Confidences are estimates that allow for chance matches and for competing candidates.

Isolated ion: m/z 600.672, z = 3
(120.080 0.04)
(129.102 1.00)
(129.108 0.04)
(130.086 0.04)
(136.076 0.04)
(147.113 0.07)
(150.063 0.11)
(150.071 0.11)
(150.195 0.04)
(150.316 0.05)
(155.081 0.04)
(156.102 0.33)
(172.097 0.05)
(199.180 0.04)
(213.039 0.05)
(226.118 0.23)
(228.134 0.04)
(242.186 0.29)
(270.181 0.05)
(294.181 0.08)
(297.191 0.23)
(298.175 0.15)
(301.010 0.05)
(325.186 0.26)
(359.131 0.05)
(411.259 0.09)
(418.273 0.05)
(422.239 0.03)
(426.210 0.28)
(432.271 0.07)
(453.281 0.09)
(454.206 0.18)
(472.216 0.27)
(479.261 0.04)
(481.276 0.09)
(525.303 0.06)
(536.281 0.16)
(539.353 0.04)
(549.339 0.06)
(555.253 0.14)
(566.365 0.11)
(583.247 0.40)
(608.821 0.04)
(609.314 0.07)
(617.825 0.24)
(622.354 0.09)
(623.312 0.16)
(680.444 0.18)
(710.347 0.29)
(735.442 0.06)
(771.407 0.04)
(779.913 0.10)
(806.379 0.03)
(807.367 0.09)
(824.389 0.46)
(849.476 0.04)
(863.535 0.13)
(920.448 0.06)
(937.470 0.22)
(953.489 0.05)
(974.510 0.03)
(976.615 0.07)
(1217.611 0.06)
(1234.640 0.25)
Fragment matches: 147.113 = y1, 294.181 = y2, 422.239 = y3, 479.261 = y4, 536.281 = y5, 623.312 = y6, 710.347 = y7, 824.389 = y8, 937.470 = y9, 1234.640 = y11, 617.825 = y11++, 779.913 = y15++, 242.186 = b2, 566.365 = b6, 863.535 = b8, 432.271 = b8++, 976.615 = b9, 129.102 = y1-H2O, 130.086 = y1-NH3, 806.379 = y8-H2O, 807.367 = y8-NH3, 920.448 = y9-NH3, 1217.611 = y11-NH3, 608.821 = y11-H2O++, 609.314 = y11-NH3++, 771.407 = y15-NH3++, 549.339 = b6-NH3, 226.118 = internal PGA, 228.134 = internal GAV, 325.186 = internal PGAV, 411.259 = internal PK(+72.02)I, 525.303 = internal PK(+72.02)IN, 622.354 = internal PGAVPK(+72.02), 120.080 = F immonium
Possible peptides:
#1 LKPGAVPK(+72.02)INSSGGQFK [0.90]
Modified residues: lactylation on K8
Molecular formula: C81H134N22O24
Calculated monoisotopic mass: 1798.9941 Da
Intensity explained: 60%
Bonds covered: 11 of 16
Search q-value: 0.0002
Protein match: Muscle-specific protein 20 (LOC113213987, A0A6J1T7Z0)
Protein positions: 56-72
Measured neutral mass: 1798.994 Da

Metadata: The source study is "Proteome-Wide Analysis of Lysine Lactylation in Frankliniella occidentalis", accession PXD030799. Sample source (organism): Frankliniella sp. BIOUG14947-G11. Protease for the digest: trypsin. Which instrument and fragmentation? Q Exactive HF and HCD.